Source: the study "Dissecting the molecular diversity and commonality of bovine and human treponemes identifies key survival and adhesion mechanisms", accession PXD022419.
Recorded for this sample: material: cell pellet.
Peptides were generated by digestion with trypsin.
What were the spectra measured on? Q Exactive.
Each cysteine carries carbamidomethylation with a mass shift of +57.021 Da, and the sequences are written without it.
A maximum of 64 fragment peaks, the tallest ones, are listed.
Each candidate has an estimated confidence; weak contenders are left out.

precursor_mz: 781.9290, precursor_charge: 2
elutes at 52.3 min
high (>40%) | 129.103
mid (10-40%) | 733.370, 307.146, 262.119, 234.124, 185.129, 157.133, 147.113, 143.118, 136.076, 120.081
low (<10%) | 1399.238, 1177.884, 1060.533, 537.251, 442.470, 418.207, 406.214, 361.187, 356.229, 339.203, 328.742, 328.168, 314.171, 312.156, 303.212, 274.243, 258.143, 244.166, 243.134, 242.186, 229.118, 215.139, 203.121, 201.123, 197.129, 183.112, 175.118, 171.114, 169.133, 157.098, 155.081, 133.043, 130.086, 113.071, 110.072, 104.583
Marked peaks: 147.113 -> y1+ +K, 307.146 -> y2+ +C, 406.214 -> y3+ +V, 537.251 -> y4+ +M, 733.370 -> y6+ +PV, 1060.533 -> y9+ +VLD, 242.186 -> b2+ +IK, 356.229 -> b3+ +N, 129.103 -> y1-H2O+, 130.086 -> y1-NH3+, 339.203 -> b3-NH3+, 312.156 -> internal DPV, 328.168 -> internal PVM, 361.187 -> internal NFV, 120.081 -> immonium F, 133.043 -> immonium C(cam)
Interpretation: IKNFVLDPVMVCK, very high, 99%
Chemical formula: C71H119N17O18S2 | Mass error: +4.7 ppm | Cleavages seen: 8 of 12 | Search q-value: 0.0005 | From protein: pyridoxal kinase (pdxK, A0A0B7GWD6) | Precursor neutral mass: 1561.843 Da | Order not shown by the fragments: I1-K2, V5-D7, P8-V9